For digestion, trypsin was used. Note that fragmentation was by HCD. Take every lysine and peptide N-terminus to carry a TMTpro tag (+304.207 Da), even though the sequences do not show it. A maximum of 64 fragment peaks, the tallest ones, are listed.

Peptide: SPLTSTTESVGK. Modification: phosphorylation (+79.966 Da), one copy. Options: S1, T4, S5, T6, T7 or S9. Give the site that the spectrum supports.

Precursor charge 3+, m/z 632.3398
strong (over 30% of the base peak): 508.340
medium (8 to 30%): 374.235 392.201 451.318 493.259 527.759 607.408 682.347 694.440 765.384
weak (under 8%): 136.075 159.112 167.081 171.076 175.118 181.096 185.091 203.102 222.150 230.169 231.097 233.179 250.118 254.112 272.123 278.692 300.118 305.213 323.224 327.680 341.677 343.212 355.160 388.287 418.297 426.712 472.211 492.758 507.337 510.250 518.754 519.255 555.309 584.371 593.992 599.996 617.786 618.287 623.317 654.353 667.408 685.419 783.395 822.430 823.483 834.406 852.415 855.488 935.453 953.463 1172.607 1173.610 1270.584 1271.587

b1 at 472.211 and b3 at 682.347 can be explained by S1 but not by T4. Supporting ion data: b1 at 472.211, b3 at 682.347 and b4 at 783.395. Fit: S1, not S5. Agreement with b1 at 472.211, b3 at 682.347 and b4 at 783.395 is found for S1 but not for T6. The modification is located at S1, i.e. S[+79.9663]PLTSTTESVGK.

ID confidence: firm
Ions assigned: 451.318 -> y1, 508.340 -> y2, 607.408 -> y3, 694.440 -> y4, 823.483 -> y5, 472.211 -> b1, 682.347 -> b3, 783.395 -> b4, 584.371 -> b3-H3PO4, 685.419 -> b4-H3PO4, 765.384 -> b4-H2O, 852.415 -> b5-H2O, 953.463 -> b6-H2O, 1270.584 -> b9-H2O, 654.353 -> a3, 185.091 -> int. TT-H2O, 203.102 -> int. TT, 231.097 -> int. TE, 305.213 -> intact tag, 1271.587 -> b9-H2O iso1